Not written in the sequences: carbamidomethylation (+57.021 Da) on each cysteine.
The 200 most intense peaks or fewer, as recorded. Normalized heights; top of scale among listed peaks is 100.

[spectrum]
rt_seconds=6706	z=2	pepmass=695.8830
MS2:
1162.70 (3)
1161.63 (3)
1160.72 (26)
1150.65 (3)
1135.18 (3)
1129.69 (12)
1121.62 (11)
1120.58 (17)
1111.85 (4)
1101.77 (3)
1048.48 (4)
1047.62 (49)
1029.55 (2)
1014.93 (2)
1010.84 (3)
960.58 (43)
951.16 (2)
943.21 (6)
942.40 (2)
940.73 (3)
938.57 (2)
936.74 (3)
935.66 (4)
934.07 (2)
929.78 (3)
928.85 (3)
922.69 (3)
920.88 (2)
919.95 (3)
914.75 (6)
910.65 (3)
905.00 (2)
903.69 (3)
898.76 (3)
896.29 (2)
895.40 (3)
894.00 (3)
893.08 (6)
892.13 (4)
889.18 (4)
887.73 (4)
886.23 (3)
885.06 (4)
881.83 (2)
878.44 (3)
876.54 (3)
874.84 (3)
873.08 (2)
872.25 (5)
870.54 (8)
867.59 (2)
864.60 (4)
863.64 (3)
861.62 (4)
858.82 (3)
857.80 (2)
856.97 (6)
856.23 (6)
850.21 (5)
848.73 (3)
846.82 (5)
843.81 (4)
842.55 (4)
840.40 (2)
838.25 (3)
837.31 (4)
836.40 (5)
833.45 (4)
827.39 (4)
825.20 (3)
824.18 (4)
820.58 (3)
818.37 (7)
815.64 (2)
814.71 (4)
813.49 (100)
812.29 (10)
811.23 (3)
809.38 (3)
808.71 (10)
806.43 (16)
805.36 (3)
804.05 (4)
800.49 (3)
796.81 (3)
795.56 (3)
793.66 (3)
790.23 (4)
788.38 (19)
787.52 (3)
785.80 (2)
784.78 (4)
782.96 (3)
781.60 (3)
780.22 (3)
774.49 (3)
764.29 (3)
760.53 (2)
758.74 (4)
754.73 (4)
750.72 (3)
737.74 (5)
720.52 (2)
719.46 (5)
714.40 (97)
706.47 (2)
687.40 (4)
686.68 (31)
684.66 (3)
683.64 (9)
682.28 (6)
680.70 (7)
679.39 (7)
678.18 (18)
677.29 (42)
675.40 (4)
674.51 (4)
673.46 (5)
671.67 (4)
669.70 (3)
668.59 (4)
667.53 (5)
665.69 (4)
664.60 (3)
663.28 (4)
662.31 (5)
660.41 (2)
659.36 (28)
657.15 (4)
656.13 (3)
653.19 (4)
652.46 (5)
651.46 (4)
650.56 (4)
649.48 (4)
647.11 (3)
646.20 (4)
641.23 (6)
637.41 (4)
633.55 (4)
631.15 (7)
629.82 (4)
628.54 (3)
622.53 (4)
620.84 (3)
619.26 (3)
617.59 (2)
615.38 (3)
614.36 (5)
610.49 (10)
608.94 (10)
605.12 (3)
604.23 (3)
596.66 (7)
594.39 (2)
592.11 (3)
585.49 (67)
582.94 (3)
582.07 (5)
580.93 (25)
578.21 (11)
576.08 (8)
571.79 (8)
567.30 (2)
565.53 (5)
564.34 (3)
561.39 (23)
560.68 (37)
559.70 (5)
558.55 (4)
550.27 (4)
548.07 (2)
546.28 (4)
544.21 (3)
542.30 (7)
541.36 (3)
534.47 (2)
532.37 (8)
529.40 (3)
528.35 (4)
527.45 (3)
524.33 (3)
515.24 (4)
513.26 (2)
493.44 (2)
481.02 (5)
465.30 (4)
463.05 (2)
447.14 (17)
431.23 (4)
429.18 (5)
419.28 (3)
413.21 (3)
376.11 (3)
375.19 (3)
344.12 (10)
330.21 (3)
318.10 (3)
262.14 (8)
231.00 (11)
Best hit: TELSFVEPLISR, secure
Modified residues: none
Chemical formula: C63H103N15O20
Calculated monoisotopic mass: 1389.7504 Da
Explained intensity: 45%
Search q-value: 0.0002
Source protein: Septation ring formation regulator EzrA (ezrA, A6QHQ1)
Organism: Staphylococcus aureus
Precursor neutral mass: 1389.751 Da
Order not fixed by the main ion series: T1-E2, P8-I10, S11-R12
Annotation: 231.00 b(2), 262.14 y(2), 344.12 b(3), 413.21 b(4)-H2O, 431.23 b(4), 550.27 a(5), 578.21 b(5), 580.93 y(10)^2+, 585.49 y(5), 659.36 b(6)-H2O, 660.41 b(6)-H2O 13C, 677.29 b(6), 678.18 b(6) 13C, 686.68 p-H2O^2+, 714.40 y(6), 788.38 b(7)-H2O, 806.43 b(7), 813.49 y(7), 960.58 y(8), 1047.62 y(9), 1048.48 y(9) 13C, 1129.69 b(10), 1160.72 y(10), 1161.63 y(10) 13C

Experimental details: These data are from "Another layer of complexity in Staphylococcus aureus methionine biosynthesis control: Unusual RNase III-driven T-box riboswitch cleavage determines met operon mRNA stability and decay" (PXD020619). The sample originates from Staphylococcus aureus subsp. aureus str. Newman. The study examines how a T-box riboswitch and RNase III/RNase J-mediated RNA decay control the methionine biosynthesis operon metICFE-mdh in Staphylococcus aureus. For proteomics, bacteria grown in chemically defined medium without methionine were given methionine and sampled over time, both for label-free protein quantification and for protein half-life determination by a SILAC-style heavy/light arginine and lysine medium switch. Protease for the digest: trypsin. Fragmentation method: CID. Fragment m/z values are accurate only to about 0.5.